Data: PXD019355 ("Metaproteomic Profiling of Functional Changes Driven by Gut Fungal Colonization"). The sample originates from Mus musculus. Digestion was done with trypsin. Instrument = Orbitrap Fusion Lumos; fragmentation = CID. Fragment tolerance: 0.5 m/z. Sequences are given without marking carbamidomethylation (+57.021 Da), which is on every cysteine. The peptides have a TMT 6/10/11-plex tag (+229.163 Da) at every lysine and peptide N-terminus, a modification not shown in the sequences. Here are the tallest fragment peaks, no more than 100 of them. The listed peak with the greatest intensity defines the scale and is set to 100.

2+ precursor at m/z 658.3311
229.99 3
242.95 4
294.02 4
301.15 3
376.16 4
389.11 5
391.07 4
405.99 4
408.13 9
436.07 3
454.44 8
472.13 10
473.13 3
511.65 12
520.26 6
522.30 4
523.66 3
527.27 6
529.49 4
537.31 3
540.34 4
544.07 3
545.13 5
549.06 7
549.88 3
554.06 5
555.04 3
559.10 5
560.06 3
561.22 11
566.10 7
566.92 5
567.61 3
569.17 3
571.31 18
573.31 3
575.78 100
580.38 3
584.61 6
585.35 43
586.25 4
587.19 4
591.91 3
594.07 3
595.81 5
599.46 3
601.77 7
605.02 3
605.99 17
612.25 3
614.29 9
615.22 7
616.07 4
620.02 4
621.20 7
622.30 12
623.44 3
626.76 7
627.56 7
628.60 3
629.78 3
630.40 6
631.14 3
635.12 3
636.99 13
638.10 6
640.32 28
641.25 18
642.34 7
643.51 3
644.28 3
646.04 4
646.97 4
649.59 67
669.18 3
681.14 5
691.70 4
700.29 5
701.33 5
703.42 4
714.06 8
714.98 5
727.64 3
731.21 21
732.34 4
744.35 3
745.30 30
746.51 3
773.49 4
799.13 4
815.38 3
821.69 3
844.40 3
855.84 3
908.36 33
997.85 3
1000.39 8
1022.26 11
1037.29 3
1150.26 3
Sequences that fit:
1. ELICYNQF (high, 99%)
Modified residues: only the fixed ones
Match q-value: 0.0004
Protein match: Peroxisomal multifunctional enzyme type 2 (Hsd17b4, P51660)
Species: Mus musculus
Termini: one end was not made by the enzyme
Identified fragments: 294.02 -> y2 | 391.07 -> y3-NH3 | 408.13 -> y3 | 472.13 -> b2 | 473.13 -> b2 iso1 | 571.31 -> y4 | 585.35 -> b3 | 586.25 -> b3 iso1 | 649.59 -> precursor-H2O++ | 731.21 -> y5 | 732.34 -> y5 iso1 | 745.30 -> b4 | 908.36 -> b5